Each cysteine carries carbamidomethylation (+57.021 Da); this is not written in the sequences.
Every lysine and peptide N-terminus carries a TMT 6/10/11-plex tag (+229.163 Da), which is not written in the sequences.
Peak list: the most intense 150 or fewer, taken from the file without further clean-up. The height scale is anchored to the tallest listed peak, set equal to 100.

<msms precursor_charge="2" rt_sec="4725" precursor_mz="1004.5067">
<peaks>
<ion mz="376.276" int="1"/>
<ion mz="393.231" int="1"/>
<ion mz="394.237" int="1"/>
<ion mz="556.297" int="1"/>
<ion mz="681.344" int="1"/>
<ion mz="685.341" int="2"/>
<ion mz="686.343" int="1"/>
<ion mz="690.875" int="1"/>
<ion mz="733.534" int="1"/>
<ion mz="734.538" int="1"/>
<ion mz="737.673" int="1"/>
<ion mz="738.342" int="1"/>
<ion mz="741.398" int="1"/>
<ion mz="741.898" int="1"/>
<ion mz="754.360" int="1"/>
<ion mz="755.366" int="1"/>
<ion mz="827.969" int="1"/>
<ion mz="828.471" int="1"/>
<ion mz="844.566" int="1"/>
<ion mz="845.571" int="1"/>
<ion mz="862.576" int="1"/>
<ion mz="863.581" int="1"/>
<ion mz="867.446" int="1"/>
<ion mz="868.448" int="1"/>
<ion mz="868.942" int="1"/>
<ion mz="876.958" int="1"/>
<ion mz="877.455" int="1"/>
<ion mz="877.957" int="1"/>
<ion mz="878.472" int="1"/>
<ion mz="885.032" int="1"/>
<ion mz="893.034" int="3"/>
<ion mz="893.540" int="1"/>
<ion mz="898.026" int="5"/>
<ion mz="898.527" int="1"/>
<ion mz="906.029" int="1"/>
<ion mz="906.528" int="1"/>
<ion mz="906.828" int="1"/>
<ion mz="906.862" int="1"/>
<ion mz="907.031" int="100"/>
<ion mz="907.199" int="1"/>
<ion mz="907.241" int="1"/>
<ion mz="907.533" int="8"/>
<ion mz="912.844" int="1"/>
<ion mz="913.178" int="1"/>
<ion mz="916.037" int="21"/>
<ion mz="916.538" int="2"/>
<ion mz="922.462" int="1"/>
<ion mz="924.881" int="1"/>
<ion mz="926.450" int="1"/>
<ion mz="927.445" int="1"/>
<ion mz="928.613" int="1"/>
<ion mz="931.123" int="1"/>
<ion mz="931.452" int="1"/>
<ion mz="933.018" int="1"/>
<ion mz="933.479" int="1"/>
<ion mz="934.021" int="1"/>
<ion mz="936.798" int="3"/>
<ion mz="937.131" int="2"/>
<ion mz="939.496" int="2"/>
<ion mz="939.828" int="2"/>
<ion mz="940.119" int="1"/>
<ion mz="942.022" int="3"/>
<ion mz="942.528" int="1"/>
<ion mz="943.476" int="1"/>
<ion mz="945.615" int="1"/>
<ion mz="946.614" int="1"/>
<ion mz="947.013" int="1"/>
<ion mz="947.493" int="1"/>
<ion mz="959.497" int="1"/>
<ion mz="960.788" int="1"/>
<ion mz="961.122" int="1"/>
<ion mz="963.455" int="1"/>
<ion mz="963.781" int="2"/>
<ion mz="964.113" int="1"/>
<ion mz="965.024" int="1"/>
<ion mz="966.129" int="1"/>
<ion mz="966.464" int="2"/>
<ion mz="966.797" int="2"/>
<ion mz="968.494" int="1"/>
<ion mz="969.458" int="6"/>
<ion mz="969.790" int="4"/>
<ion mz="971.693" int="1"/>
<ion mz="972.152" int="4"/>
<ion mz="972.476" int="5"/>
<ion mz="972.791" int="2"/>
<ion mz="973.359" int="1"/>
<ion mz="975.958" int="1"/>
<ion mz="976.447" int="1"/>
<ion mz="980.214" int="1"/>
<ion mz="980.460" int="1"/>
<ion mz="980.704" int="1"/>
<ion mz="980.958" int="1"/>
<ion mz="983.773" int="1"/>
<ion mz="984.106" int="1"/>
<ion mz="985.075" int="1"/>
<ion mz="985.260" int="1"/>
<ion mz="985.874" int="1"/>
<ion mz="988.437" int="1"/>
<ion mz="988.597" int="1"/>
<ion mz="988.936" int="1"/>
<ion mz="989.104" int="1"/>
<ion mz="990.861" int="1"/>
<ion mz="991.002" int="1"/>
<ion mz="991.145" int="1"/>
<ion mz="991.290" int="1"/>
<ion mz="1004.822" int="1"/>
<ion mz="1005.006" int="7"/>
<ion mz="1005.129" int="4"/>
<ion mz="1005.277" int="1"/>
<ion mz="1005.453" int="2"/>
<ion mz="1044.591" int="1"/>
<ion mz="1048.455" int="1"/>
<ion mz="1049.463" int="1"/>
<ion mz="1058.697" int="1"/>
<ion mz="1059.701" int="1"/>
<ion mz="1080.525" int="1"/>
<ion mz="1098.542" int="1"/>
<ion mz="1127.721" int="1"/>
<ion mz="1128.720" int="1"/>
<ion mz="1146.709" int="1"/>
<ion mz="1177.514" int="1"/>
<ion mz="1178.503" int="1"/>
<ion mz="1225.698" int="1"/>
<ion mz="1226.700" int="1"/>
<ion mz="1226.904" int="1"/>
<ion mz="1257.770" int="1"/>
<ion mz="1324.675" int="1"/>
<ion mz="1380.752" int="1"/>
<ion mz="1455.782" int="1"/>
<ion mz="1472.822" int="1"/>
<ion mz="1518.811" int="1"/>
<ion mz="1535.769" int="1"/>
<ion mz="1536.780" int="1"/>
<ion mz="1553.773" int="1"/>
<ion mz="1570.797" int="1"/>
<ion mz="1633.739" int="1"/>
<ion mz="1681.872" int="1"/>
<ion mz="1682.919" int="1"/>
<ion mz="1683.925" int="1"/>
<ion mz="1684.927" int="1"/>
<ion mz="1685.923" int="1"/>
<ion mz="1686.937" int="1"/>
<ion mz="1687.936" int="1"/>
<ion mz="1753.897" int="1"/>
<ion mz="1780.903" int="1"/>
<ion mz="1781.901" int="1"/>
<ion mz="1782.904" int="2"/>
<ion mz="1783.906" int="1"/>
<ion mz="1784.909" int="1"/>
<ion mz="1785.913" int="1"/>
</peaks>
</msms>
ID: YYES[Phospho]IT[Phospho]EKK
Match probability: 0.85
Molecular formula: C77[13C]12H143N14[15N]3O30P2
Mass error: +0.6 ppm
Bond coverage: 6 of 8
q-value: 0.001
Protein match: Nucleoside transporter 2 (PF3D7_0824400, Q8IB78)
Protein positions: 283-291
Protein's organism: Plasmodium falciparum
Ions assigned: 376.276 -> y1 | 393.231 -> b1 | 556.297 -> b2 | 685.341 -> b3 | 686.343 -> b3 M+1 | 733.534 -> y2 | 734.538 -> y2 M+1 | 754.360 -> b4-H3PO4 | 755.366 -> b4-H3PO4 M+1 | 844.566 -> y3-H2O | 845.571 -> y3-H2O M+1 | 862.576 -> y3 | 863.581 -> y3 M+1 | 867.446 -> b5-H3PO4 | 945.615 -> y4-H3PO4 | 1048.455 -> b6-H3PO4 | 1058.697 -> y5-H3PO4 | 1059.701 -> y5-H3PO4 M+1 | 1177.514 -> b7-H3PO4 | 1225.698 -> y6-H3PO4 | 1226.700 -> y6-H3PO4 M+1

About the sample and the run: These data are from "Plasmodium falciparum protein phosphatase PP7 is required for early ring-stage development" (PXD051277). Organism(s): Plasmodium falciparum 3D7. Conditions of this sample: strain: 3D7 DiCre PP7-HA:loxP; material: schizonts (saponin-lysed parasite pellet); medium: RPMI 1640 with Albumax II in human erythrocytes; extract: SMOAC phosphopeptide enrichment, basic reversed-phase fractionation; tmt channels: vehicle (DMSO) vs rapamycin-induced PP7 disruption, 5 each; fraction: fraction 4. The peptides come from proteins digested with trypsin. Instrument: Orbitrap Eclipse, CID.